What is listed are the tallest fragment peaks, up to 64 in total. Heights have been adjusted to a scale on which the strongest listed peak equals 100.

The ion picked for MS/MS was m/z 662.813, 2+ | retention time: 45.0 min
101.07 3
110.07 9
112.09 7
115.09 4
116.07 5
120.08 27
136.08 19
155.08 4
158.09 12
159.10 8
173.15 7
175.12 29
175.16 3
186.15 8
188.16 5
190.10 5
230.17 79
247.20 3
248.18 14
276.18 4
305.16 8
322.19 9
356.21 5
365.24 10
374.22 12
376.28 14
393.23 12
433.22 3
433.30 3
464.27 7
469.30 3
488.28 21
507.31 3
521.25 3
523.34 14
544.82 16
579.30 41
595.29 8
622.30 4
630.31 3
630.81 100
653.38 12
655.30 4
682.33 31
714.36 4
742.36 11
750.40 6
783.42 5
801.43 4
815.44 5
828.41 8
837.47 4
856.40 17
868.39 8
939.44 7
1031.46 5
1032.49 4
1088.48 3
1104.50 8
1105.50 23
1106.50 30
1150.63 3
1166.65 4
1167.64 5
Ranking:
- [TMT6plex]-YADYNM[Oxidation]FR [confident, 99%]
Mods: a TMT 6/10/11-plex tag on the N-terminus and oxidation on M6
Calculated monoisotopic mass: 1323.6121 Da
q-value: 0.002
Protein's organism: Oreochromis niloticus
Stretches of unproven order: none
Peak labels: 112.09 is imm R-NH3, 120.08 is imm F, 136.08 is imm Y, 158.09 is y1-NH3, 175.12 is y1, 230.17 is tag ion, 305.16 is y2-NH3, 322.19 is y2, 365.24 is a1, 393.23 is b1, 464.27 is b2, 579.30 is b3, 630.81 is prec-CH4SO^2+, 682.33 is y5-CH4SO, 714.36 is a4, 742.36 is b4, 828.41 is a5, 856.40 is b5, 868.39 is y7-CH4SO, 939.44 is b6-CH4SO

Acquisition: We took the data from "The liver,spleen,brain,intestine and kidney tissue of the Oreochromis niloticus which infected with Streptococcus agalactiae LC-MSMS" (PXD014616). Sample origin: Oreochromis niloticus niloticus. The sample: fraction: 10. Cleavage enzyme: trypsin. Setup: Q Exactive, HCD.